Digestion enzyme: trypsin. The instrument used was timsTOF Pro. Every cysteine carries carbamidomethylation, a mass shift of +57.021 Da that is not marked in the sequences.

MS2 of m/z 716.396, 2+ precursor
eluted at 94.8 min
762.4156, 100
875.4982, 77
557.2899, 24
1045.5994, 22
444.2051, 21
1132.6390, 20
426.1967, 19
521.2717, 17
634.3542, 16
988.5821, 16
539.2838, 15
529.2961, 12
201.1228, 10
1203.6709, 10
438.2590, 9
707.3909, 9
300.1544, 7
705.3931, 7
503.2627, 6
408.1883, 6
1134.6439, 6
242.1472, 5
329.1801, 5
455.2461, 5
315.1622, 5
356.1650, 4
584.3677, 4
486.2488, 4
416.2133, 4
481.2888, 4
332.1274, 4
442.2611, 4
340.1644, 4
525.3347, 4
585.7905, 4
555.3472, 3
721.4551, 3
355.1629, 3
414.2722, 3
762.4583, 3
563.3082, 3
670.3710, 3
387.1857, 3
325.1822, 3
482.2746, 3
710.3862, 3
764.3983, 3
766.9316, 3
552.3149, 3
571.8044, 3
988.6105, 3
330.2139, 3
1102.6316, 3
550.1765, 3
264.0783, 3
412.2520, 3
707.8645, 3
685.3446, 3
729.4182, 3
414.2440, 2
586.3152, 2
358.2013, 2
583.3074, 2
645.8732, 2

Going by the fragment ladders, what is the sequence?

The uncharged mass of the precursor at m/z 716.396 (2+) is 1430.777 Da.

y ions: C-terminus first, starting mass water plus a proton (19.018):
y? 408.1883: +389.1705 = a gap, left open
y? 521.2717: +113.0834 = L/I
y? 634.3542: +113.0825 = L/I
y? 705.3931: +71.0389 = A
y? 762.4156: +57.0225 = G
y? 875.4982: +113.0826 = L/I
y? 988.5821: +113.0839 = L/I
y? 1045.5994: +57.0173 = G
y? 1132.6390: +87.0396 = S
y? 1203.6709: +71.0319 = A
From the final y ion to the whole peptide (MH+): 228.11 = tentatively D + L/I, or E + V, order unknown

For the b series, read from the N-terminus and start from a proton (1.007):
b? 300.1544: +299.1471 = tentatively L/I + W, order unknown
b? 387.1857: +87.0313 = S
b? 444.2051: +57.0194 = G
b? 557.2899: +113.0848 = L/I
b? 670.3710: +113.0811 = L/I

From these steps alone: <228.11>ASGLLGALL<389.1705>. Read L as L or I.

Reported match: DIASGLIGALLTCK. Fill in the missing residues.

228.11 = DI (calculated 228.111)
389.1705 = TC(+57.02)K (calculated 389.173)
Peptide mass: 1430.780 Da (calculated).

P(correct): 99%
Fragment ions: 201.12 is a2, 242.15 is int(IGA), 300.15 is b3, 329.18 is int(IASG), 387.19 is b4, 408.19 is y3, 416.21 is a5, 426.20 is b5-H2O, 438.26 is y8++, 444.21 is b5, 503.26 is y4-H2O, 521.27 is y4, 529.30 is a6, 539.28 is b6-H2O, 557.29 is b6, 634.35 is y5, 670.37 is b7, 705.39 is y6, 707.39 is precursor-H2O++, 762.42 is y7, 875.50 is y8, 988.58 is y9, 1045.60 is y10, 1132.64 is y11, 1203.67 is y12